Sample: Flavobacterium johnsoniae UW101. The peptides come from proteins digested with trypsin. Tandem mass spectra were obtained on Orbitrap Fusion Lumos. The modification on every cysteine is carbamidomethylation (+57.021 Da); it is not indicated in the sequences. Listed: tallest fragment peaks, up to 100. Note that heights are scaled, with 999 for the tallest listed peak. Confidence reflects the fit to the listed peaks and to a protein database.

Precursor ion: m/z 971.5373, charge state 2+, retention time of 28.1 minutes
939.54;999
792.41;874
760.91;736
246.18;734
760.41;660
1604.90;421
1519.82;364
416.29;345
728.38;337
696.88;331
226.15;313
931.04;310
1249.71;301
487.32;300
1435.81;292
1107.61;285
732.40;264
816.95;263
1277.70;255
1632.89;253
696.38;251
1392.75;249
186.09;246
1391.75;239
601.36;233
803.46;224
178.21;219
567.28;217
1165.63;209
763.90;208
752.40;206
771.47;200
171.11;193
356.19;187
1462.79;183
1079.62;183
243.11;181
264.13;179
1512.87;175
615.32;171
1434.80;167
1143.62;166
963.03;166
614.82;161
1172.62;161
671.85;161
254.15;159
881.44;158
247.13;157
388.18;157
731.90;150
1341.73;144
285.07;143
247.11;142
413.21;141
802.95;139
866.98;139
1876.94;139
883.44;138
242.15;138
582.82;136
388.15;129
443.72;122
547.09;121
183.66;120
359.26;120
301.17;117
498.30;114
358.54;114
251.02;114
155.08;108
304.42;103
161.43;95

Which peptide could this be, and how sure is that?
{"KPGM(+15.99)TREELIGINAGIVK": "firm, 99%"}

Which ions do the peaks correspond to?
226.15 (b2+), 242.15 (int(AGI)), 243.11 (int(NAG)), 246.18 (y2+), 356.19 (int(GINA)), 359.26 (y3+), 416.29 (y4+), 487.32 (y5+), 601.36 (y6+), 614.82 (b11++), 615.32 (b11++ 13C), 728.38 (b13++), 752.40 (b7-CH4SO+), 763.90 (b14++), 771.47 (y8+), 792.41 (b15++), 881.44 (b8-CH4SO+), 939.54 (p-CH4SO++), 963.03 (p-NH3++), 1107.61 (b10-CH4SO+), 1462.79 (b14-CH4SO+), 1512.87 (y14+), 1519.82 (b15-CH4SO+), 1632.89 (b16-CH4SO+)

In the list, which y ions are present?
y2, y3, y4, y5, y6, y8 and y14.

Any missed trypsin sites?
The count is 1, after R6.